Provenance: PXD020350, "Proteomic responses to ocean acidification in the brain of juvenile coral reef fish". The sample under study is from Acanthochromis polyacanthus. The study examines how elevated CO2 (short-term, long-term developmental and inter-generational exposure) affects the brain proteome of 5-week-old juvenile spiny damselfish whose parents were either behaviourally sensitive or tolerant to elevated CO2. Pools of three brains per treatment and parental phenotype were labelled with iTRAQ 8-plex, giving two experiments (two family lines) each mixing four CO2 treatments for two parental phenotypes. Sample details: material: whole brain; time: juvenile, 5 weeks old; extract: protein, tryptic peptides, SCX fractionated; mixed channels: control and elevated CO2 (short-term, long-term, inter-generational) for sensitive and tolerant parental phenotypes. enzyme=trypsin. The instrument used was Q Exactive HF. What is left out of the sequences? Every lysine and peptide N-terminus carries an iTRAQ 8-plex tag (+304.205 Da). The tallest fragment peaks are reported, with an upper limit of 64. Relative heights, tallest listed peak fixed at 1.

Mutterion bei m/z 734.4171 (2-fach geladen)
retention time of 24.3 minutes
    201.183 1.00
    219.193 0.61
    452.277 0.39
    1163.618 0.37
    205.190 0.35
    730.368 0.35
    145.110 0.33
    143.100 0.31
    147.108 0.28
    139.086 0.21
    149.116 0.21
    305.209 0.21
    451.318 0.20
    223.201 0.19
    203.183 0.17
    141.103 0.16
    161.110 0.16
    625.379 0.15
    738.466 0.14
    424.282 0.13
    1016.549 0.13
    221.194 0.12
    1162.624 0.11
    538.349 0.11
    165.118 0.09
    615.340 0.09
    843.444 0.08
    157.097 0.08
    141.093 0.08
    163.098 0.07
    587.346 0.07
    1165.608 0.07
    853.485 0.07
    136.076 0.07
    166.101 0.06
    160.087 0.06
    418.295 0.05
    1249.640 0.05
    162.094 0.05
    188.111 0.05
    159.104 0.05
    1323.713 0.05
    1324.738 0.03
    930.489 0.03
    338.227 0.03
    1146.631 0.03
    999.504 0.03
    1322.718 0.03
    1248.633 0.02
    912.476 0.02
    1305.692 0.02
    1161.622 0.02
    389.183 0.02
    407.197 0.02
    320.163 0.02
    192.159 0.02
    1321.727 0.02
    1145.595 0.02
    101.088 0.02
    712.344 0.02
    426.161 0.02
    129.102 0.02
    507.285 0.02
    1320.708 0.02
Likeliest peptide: FYDLSSK - 99%
Molecular formula: C54[13C]14H106N14[15N]2O19 | Error: -2.3 ppm | Cleavages seen: 6 of 6 | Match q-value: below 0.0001 | Neutral mass: 1466.820 Da | Order not shown by the fragments: none
Fragment ions: 452.277 [b1], 730.368 [b3], 305.209 [whole tag], 451.318 [y1], 625.379 [y3], 738.466 [y4], 424.282 [a1], 1016.549 [y6], 538.349 [y2], 615.340 [b2], 843.444 [b4], 587.346 [a2], 853.485 [y5], 136.076 [imm Y], 930.489 [b5], 999.504 [b6-18], 912.476 [b5-18]